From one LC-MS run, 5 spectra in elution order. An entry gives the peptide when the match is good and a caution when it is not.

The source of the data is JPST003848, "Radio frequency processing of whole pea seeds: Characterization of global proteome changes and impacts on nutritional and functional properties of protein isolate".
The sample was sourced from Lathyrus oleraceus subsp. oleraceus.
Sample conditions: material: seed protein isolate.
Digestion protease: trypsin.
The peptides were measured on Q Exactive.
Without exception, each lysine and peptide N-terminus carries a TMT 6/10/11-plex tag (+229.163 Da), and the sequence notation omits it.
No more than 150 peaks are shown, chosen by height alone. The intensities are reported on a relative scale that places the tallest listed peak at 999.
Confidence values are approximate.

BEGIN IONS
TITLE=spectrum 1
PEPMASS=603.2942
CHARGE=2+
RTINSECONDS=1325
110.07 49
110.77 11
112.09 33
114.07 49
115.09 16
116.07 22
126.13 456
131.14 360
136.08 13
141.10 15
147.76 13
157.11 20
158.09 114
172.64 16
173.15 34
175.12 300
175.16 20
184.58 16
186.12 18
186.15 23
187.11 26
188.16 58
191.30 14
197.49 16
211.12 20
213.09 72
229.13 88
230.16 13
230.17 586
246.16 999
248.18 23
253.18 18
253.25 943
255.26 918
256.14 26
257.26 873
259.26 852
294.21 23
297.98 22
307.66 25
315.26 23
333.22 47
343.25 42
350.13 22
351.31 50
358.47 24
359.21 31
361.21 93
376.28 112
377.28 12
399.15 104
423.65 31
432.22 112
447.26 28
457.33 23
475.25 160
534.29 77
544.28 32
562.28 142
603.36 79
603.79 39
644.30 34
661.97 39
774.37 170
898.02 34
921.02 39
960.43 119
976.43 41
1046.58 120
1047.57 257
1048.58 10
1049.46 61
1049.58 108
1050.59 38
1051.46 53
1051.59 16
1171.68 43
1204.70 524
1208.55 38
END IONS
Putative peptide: MNSPDADAR [fairly confident]
Marked peaks:
ion	m/z
y2	246.16
tag ion	230.17
tag reporter	126.13
tag reporter	131.14
y1	175.12
b5	774.37
b2	475.25
b3	562.28
b7	960.43
y1-NH3	158.09
y4	432.22
PDAD internal	399.15
b1	361.21
y2-NH3	229.13
a3	534.29
a1	333.22
y6	644.30
immonium R-NH3	112.09
b3-H2O	544.28
a2	447.26
y1-H2O	157.11

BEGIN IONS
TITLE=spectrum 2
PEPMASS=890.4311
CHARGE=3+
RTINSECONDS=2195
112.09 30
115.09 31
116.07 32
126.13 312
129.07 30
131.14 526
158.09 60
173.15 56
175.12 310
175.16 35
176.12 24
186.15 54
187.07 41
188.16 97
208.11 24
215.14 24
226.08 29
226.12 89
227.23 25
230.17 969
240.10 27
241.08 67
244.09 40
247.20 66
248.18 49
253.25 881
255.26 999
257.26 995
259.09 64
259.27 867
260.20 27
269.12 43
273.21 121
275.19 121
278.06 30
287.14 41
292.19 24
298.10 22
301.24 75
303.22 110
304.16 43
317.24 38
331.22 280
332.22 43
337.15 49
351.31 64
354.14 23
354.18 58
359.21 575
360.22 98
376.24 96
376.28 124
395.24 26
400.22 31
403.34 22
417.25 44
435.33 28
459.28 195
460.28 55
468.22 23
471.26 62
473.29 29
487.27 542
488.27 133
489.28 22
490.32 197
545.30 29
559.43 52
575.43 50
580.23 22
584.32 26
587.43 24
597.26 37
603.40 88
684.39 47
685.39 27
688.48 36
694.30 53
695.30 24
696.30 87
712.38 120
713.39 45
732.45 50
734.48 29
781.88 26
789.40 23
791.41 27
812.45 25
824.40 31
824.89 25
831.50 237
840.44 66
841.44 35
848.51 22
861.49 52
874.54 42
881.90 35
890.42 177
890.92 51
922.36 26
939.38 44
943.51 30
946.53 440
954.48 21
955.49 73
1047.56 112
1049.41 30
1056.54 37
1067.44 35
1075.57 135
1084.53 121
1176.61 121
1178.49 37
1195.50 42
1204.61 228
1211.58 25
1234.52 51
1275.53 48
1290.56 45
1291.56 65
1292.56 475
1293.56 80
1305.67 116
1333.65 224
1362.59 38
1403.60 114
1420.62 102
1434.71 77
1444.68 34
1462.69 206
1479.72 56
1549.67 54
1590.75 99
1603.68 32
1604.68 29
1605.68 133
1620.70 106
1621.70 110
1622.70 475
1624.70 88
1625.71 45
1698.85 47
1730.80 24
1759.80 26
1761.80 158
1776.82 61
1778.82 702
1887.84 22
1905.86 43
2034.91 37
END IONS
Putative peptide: none found

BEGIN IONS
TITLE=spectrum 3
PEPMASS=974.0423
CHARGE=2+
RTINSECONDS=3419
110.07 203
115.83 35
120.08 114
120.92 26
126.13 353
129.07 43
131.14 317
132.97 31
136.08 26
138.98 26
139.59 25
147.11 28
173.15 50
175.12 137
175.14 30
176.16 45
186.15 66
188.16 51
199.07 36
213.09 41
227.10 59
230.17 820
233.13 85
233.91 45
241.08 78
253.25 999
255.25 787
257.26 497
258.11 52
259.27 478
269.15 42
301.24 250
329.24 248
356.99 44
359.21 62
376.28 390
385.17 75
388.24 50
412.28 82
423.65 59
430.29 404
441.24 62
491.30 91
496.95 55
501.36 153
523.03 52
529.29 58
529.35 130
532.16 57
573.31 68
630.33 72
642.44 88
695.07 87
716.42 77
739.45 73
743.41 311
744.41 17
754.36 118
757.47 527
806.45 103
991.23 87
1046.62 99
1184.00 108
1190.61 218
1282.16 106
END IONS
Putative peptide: VTVIDPTADESVDK [fairly confident]
Marked peaks:
ion	m/z
tag ion	230.17
b5	757.47
b2	430.29
y1	376.28
tag reporter	126.13
tag reporter	131.14
a1	301.24
b1	329.24
y9	1190.61
a3	501.36
b3	529.35
y5	806.45
y2	491.30
b4	642.44
b2-H2O	412.28
DPTA internal	385.17
b5-H2O	739.45

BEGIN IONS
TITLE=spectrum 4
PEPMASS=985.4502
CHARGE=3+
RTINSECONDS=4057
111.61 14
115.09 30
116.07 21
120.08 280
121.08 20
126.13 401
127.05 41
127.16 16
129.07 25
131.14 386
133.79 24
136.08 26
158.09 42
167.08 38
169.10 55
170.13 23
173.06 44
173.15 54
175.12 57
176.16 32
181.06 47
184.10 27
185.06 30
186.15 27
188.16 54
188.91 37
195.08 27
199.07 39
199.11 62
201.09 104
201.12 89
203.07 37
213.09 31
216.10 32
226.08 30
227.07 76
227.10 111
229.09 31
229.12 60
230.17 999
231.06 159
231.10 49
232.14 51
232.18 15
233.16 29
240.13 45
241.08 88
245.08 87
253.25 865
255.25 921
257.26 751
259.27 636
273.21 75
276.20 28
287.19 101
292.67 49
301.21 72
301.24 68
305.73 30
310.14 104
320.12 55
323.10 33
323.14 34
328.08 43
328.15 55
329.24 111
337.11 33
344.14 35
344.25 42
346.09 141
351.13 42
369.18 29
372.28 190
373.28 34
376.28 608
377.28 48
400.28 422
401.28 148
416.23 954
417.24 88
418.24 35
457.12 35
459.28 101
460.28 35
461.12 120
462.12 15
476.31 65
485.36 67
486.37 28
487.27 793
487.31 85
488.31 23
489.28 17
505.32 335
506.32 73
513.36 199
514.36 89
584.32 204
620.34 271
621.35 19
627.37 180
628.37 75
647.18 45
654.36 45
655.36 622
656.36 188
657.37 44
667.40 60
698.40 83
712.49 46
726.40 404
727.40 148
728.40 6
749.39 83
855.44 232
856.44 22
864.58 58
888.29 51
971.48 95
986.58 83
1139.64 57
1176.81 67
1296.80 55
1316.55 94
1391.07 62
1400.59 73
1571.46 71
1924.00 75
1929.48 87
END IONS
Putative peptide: ADAPAAEDDDDLDLFGDETEDEK [confident]
Marked peaks:
ion	m/z
tag ion	230.17
b2	416.23
b3	487.27
b5	655.36
y1	376.28
b6	726.40
tag reporter	126.13
tag reporter	131.14
y2	505.32
immonium F	120.08
y3	620.34
b7	855.44
b4	584.32
b5 isotope	656.36
a5	627.37
b6 isotope	727.40
DDD internal	346.09
DDDD internal	461.12
a3	459.28
b2 isotope	417.24
y2-H2O	487.31
a6	698.40
y4	749.39
a5 isotope	628.37
a1	273.21
y2 isotope	506.32
b1	301.21
FGD internal	320.12
y1 isotope	377.28
APA internal	240.13
b5 2nd isotope	657.37
b2 2nd isotope	418.24
a3 isotope	460.28
DDL internal	344.14
PAAE internal	369.18
b7 isotope	856.44
immonium F isotope	121.08
y3 isotope	621.35
DDDD internal isotope	462.12
b6 2nd isotope	728.40

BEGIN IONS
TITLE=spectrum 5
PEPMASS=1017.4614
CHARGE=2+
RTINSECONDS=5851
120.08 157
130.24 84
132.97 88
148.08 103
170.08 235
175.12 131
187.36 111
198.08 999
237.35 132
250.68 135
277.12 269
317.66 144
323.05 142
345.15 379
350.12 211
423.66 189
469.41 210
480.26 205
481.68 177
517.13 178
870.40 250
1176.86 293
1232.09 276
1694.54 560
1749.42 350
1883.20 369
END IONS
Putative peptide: unknown